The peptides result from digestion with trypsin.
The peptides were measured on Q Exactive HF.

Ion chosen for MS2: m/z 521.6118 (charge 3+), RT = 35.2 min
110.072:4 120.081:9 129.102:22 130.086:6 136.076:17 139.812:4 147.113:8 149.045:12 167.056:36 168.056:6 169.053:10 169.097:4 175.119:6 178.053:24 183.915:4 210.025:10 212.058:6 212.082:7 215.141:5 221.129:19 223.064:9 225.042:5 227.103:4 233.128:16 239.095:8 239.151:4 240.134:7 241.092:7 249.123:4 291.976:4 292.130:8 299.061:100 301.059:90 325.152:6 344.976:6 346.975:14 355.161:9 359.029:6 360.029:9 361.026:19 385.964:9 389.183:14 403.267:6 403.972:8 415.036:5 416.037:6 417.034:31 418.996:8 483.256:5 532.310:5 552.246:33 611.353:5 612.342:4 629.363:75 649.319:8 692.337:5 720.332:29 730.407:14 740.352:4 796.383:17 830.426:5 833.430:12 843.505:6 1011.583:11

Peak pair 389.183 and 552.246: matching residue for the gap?
The residue mass of tyrosine (Y) is 163.063, which matches the gap of 163.063.

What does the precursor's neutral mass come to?
Mass (neutral) 1561.814 Da, computed as (m/z − 1.00728) × 3.

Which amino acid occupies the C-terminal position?
Residue: lysine (K).

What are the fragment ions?
m/z 147.113: y1 +K
m/z 403.267: y3 +QK
m/z 532.310: y4 +E
m/z 629.363: y5 +P
m/z 730.407: y6 +T
m/z 1011.583: y9 +PAL
m/z 389.183: b3 +PYQ
m/z 552.246: b4 +Y
m/z 720.332: b6 +PA
m/z 129.102: y1-H2O
m/z 130.086: y1-NH3
m/z 611.353: y5-H2O
m/z 612.342: y5-NH3
m/z 233.128: a2
m/z 692.337: a6
m/z 355.161: internal PEQ
m/z 483.256: internal PEQK
m/z 136.076: Imm-Y

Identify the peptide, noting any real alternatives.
{"PYQYPALTPEQKK": "99%"}

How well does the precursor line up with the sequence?
Theory gives m/z 521.6120; the error is then -0.3 ppm.

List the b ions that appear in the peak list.
b3, b4 and b6.

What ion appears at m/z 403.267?
At m/z 403.267: y3, corresponding to the last 3 residues (QKK), charge 1+.